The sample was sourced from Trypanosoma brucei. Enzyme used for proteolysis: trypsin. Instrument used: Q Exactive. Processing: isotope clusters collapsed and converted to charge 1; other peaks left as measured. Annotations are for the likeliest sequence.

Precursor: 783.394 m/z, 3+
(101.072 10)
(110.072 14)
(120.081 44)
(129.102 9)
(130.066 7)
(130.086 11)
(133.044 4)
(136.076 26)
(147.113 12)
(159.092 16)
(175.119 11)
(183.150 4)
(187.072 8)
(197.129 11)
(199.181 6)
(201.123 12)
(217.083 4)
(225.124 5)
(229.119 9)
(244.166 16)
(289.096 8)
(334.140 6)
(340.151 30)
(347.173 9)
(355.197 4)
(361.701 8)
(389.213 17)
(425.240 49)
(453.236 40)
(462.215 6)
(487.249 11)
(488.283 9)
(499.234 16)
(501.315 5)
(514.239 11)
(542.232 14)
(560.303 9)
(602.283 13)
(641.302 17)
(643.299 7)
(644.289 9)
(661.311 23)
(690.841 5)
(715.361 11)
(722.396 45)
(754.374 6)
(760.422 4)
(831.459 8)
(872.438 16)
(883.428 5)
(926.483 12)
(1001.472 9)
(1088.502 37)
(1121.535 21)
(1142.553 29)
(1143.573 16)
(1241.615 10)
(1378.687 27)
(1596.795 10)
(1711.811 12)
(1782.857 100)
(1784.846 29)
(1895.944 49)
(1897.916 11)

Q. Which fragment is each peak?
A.
| m/z | ion |
|---|---|
| 147.113 | y1 +K |
| 389.213 | y4 +GGQ |
| 488.283 | y5 +V |
| 722.396 | y7 +PH |
| 361.701 | y7++ |
| 926.483 | y9 +GF |
| 1142.553 | y11 +SE |
| 1378.687 | y13 +HV |
| 1596.795 | y15 +AF |
| 1711.811 | y16 +D |
| 1782.857 | y17 +A |
| 1895.944 | y18 +I |
| 225.124 | b2 +(pyro)-QI |
| 340.151 | b3 +D |
| 453.236 | b4 +L |
| 129.102 | y1-H2O |
| 130.086 | y1-NH3 |
| 754.374 | y14-H2O++ |
| 883.428 | y17-NH3++ |
| 197.129 | a2 |
| 425.240 | a4 |
| 187.072 | int AD |
| 201.123 | int ID-CO |
| 217.083 | int SE |
| 229.119 | int ID |
| 334.140 | int DAF |
| 101.072 | Q immonium |
| 110.072 | H immonium |
| 120.081 | F immonium |

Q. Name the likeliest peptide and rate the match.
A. (pyro)-QIDLIADAFHVSEGFPHVGGQK (prob. 99%)